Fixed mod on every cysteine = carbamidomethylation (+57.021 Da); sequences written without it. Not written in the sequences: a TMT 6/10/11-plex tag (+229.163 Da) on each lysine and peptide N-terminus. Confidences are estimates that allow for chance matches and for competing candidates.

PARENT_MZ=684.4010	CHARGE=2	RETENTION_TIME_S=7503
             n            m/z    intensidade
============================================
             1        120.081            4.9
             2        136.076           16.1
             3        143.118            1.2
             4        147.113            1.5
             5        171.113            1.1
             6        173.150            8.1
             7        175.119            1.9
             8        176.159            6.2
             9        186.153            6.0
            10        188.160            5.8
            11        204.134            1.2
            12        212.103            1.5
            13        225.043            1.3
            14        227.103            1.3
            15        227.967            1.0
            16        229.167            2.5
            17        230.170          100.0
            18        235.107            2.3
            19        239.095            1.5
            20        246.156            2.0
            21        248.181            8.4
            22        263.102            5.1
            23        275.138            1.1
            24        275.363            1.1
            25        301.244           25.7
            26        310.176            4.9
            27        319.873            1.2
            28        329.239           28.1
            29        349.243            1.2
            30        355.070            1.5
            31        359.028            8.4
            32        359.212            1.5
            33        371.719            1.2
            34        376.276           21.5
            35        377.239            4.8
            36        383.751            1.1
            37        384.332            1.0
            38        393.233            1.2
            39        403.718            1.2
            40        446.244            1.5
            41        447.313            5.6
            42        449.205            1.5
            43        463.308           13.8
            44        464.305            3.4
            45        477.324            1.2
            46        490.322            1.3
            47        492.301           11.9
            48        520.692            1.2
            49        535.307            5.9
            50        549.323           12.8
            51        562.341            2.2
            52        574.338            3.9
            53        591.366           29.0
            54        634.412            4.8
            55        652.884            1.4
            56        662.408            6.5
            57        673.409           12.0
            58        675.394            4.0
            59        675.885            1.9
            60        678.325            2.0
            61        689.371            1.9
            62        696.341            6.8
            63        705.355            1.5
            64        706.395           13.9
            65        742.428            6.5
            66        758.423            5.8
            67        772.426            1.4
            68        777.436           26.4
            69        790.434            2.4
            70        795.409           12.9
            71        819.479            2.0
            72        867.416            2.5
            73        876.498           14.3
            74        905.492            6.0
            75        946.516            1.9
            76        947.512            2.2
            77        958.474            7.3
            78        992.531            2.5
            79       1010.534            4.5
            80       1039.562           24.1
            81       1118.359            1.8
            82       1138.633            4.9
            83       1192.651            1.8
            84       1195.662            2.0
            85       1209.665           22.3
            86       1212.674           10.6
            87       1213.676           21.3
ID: VYGLDQSK (99%)
Mods: only the fixed ones | Formula: C56[13C]8H104N12[15N]2O18 | Share of listed intensity explained: 60% | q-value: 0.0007 | Protein's organism: Homo sapiens | Residues the ladder does not order: none
Assignments: 136.076 (Y immonium); 143.118 (int GL-CO); 171.113 (int GL); 230.170 (whole tag); 301.244 (a1+); 329.239 (b1+); 376.276 (y1+); 449.205 (int YGLD); 463.308 (y2+); 464.305 (a2+); 492.301 (b2+); 549.323 (b3+); 574.338 (y3-NH3+); 591.366 (y3+); 634.412 (a4+); 662.408 (b4+); 675.394 (prec-H2O++); 675.885 (prec-NH3++); 689.371 (y4-NH3+); 706.395 (y4+); 777.436 (b5+); 819.479 (y5+); 876.498 (y6+); 905.492 (b6+); 992.531 (b7+); 1039.562 (y7+)

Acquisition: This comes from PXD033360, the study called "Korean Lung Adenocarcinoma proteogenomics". Derived from Homo sapiens. Conditions of this sample: material: lung tissue; clinical group: never-smoker lung adenocarcinoma without EGFR or ALK alteration; extract: tryptic peptides, high-pH reversed-phase fraction, global proteome; fraction: 7. The peptides come from proteins digested with trypsin. Spectra were recorded on Q Exactive using HCD fragmentation.